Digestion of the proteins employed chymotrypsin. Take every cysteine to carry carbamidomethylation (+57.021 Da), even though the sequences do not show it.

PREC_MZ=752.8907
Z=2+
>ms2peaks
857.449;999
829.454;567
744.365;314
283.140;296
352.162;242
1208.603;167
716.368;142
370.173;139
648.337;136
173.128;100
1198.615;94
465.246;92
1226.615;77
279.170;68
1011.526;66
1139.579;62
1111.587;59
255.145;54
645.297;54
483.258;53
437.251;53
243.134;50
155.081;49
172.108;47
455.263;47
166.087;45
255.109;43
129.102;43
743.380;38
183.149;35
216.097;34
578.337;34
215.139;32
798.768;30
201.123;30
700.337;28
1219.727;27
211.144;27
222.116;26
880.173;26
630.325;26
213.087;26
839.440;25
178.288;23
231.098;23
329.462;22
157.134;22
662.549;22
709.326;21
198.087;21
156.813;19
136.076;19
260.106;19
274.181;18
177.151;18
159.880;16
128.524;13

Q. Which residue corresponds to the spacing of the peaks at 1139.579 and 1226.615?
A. It works out to 87.036, which fits serine (S) (residue mass 87.032).

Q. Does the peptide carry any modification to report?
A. Negative.

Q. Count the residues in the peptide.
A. Peptide length = 15 residues.

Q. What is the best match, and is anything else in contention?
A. DRGSAGTVLPGQSIF
Confidence in the match: firm, 99%
Other possibilities: none in contention

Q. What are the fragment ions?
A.
| m/z | ion |
|---|---|
| 155.081 | internal PG |
| 166.087 | y1 |
| 173.128 | internal TV-CO |
| 183.149 | internal LP-CO |
| 198.087 | internal QS-H2O |
| 201.123 | internal TV |
| 211.144 | internal LP |
| 216.097 | internal QS |
| 255.109 | b2-NH3 |
| 279.170 | y2 |
| 283.140 | internal PGQ |
| 370.173 | internal PGQS |
| 483.258 | internal PGQSI |
| 630.325 | y6-H2O |
| 645.297 | b7 |
| 648.337 | y6 |
| 716.368 | a8 |
| 744.365 | b8 |
| 829.454 | a9 |
| 839.440 | b9-H2O |
| 857.449 | b9 |
| 1011.526 | b11 |
| 1111.587 | a12 |
| 1139.579 | b12 |
| 1198.615 | a13 |
| 1208.603 | b13-H2O |
| 1226.615 | b13 |

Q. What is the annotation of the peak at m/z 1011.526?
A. The peak at m/z 1011.526 comes from b11, that is, the first 11 residues (DRGSAGTVLPG), charge 1+.

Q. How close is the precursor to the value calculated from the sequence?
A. From the calculated m/z, 752.8914, an error of -0.9 ppm follows.